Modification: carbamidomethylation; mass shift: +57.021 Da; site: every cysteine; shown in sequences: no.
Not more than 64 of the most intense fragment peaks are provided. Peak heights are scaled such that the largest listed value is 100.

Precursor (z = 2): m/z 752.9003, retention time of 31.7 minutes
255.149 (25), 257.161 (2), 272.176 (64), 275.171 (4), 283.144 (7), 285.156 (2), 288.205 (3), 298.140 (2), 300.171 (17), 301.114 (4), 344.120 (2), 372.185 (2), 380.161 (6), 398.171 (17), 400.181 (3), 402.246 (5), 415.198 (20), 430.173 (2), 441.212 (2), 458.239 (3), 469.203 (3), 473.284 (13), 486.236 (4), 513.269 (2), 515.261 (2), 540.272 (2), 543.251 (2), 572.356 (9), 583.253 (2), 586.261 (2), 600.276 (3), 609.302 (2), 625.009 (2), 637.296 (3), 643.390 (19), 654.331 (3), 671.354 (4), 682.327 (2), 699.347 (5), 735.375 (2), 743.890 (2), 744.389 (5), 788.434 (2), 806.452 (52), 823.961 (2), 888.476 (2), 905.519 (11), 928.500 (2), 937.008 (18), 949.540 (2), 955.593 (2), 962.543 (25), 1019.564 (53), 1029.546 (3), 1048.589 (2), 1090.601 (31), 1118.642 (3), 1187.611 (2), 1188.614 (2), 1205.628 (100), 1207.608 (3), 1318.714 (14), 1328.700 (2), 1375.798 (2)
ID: WLDAGGVYAVANLR
Assignment confidence: 0.99
PTMs: none; Share of listed intensity explained: 77%; Cleavages seen: 12 of 13; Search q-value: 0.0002; Protein's organism: Myxococcus xanthus; Neutral mass: 1503.786 Da; Specificity: one end was not made by the enzyme; Order taken from the database: L13-R14
What each peak is: 272.176 [a2+] | 285.156 [internal VAN] | 288.205 [y2+] | 300.171 [b2+] | 301.114 [internal DAGG] | 402.246 [y3+] | 415.198 [b3+] | 458.239 [a4+] | 473.284 [y4+] | 486.236 [b4+] | 515.261 [a5+] | 543.251 [b5+] | 572.356 [y5+] | 600.276 [b6+] | 643.390 [y6+] | 671.354 [a7+] | 699.347 [b7+] | 743.890 [p-H2O++] | 744.389 [p-NH3++] | 806.452 [y7+] | 905.519 [y8+] | 962.543 [y9+] | 1019.564 [y10+] | 1090.601 [y11+] | 1187.611 [y12-H2O+] | 1188.614 [y12-H2O+ iso1] | 1205.628 [y12+] | 1318.714 [y13+]

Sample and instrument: Material from Myxococcus xanthus DK 1622 was analysed. The protease here was trypsin. Spectra were acquired by HCD fragmentation; the instrument was Orbitrap Exploris 480.